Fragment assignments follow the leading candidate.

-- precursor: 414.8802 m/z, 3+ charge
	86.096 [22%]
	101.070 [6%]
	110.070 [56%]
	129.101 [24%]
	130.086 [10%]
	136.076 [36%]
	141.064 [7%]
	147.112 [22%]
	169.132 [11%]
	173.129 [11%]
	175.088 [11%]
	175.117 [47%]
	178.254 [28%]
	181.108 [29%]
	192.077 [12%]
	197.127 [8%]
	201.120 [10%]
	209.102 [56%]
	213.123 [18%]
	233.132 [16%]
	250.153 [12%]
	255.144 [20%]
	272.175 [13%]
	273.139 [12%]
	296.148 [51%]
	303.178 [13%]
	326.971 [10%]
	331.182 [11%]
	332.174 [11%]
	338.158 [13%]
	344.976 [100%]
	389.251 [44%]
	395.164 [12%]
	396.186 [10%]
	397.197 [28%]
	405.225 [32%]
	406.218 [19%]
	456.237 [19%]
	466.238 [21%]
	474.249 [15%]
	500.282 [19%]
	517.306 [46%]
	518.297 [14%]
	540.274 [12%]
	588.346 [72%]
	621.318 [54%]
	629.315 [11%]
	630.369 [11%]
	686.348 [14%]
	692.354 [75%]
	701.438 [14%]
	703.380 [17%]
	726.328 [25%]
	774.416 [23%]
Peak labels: 175.117: y(1); 389.251: y(3); 517.306: y(4); 588.346: y(5); 703.380: y(6); 774.416: y(7); 456.237: y(8)^2; 726.328: b(7); 500.282: y(4)-NH3; 250.153: y(4)-H2O^2; 686.348: y(6)-NH3; 197.127: b(2)-CH4SO; 405.225: b(4)-CH4SO; 233.132: a(2); 395.164: internal-AHAN(+0.98); 86.096: L/I immonium; 101.070: Q immonium; 110.070: H immonium
Possible sequences:
#1 M(+15.99)LAHAN(+0.98)AQTIR | very strong, 99%
Modifications: oxidation on M1 and deamidation on N6; Calculated monoisotopic mass: 1241.6187 Da; Mass error: +0.1 ppm; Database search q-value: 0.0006; Neutral mass: 1241.619 Da; Order taken from the database: M1-A3, T9-I10

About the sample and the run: Recorded for this sample: organism: Saccharomyces cerevisiae. Digestion of the proteins employed trypsin. Fragmentation technique: HCD.